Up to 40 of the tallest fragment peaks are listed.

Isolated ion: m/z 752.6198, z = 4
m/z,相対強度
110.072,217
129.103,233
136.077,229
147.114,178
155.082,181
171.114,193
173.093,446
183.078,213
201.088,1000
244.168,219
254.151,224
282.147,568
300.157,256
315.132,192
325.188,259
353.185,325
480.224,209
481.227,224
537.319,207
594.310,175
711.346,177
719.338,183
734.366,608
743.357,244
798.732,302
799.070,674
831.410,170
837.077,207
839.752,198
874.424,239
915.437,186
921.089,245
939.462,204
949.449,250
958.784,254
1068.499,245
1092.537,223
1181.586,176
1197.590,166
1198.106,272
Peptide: EAVAENPLNFYHVNVEIEDINDHTPK, 90%
Mods: none
Elemental formula: C133H199N35O45
Explained intensity: 61%
Bonds covered: 9 of 25
Order taken from the database: E1-A2, A4-N6, P7-E16, D19-I20, N21-T24
Peak labels: 147.114 -> y1 +K, 244.168 -> y2 +P, 711.346 -> y6, 939.462 -> y8 +DI, 1068.499 -> y9 +E, 1181.586 -> y10 +I, 1197.590 -> y20^2, 798.732 -> y20^3, 201.088 -> b2 +EA, 300.157 -> b3 +V, 129.103 -> y1-18, 183.078 -> b2-18, 282.147 -> b3-18, 353.185 -> b4-18, 173.093 -> a2, 171.114 -> internal AV, 315.132 -> internal AEN, 325.188 -> internal NPL, 480.224 -> internal INDH, 110.072 -> immonium H, 136.077 -> immonium Y, 799.070 -> y20^3 isotope

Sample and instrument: Organism of origin: Homo sapiens. Note that fragmentation was by HCD.